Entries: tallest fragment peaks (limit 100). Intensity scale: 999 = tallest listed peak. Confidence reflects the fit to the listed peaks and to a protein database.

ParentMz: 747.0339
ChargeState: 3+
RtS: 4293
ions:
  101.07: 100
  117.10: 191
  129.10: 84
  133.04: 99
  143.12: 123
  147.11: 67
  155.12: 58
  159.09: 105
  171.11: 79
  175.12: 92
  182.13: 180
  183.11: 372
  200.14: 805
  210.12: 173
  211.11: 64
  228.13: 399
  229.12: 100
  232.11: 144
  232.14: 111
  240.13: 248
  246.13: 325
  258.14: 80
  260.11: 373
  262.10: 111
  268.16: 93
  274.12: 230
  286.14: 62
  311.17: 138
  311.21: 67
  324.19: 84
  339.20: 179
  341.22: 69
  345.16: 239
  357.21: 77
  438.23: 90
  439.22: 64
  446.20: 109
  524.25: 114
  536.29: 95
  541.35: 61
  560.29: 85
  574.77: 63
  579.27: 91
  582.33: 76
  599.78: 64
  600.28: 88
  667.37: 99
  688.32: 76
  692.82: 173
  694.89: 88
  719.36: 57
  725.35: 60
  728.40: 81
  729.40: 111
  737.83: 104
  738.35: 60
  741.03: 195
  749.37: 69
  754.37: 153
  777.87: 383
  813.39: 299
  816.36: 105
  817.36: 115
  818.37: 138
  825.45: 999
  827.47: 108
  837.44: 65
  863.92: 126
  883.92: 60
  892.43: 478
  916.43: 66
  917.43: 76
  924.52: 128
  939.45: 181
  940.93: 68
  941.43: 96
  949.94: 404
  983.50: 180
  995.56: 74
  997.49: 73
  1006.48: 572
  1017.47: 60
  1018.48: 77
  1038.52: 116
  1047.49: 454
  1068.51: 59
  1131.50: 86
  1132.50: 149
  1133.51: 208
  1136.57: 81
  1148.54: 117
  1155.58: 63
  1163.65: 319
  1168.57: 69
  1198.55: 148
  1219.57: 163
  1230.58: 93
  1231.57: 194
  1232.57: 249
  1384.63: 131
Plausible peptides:
1) QVLDGTAGLWC(+57.02)VNAGHC(+57.02)RPK: 99%
PTMs: carbamidomethylation on C11 and carbamidomethylation on C17 | Theoretical neutral mass: 2238.0786 Da | Cleavages seen: 14 of 19 | Neutral mass: 2238.080 Da
Assignments:
a1	101.07
y1-H2O	129.10
immonium C(cam)	133.04
int GL-CO	143.12
y1	147.11
immonium W	159.09
int GL	171.11
a2	200.14
b2-H2O	210.12
b2-NH3	211.11
b2	228.13
int LD	229.12
int C(+57.02)V-CO	232.11
int C(+57.02)V	260.11
int LDG	286.14
b3-NH3	324.19
b3	341.22
b4-H2O	438.23
b4-NH3	439.22
y4	560.29
y10++	599.78
y10++ M+1	600.28
y11++	692.82
b8-NH3	725.35
parent-H2O+++	741.03
y12++	749.37
y6	754.37
y13++	777.87
y14++	813.39
b9-H2O	837.44
y15++	863.92
y16-NH3++	883.92
y16++	892.43
y8	939.45
y17-H2O++	940.93
y17-NH3++	941.43
y17++	949.94
y18-H2O++	997.49
y18++	1006.48
y9	1038.52
y19-NH3++	1047.49
y10	1198.55
y11	1384.63

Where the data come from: Proteolysis: trypsin. Precursors were fragmented using HCD; instrument: Orbitrap Exploris 480.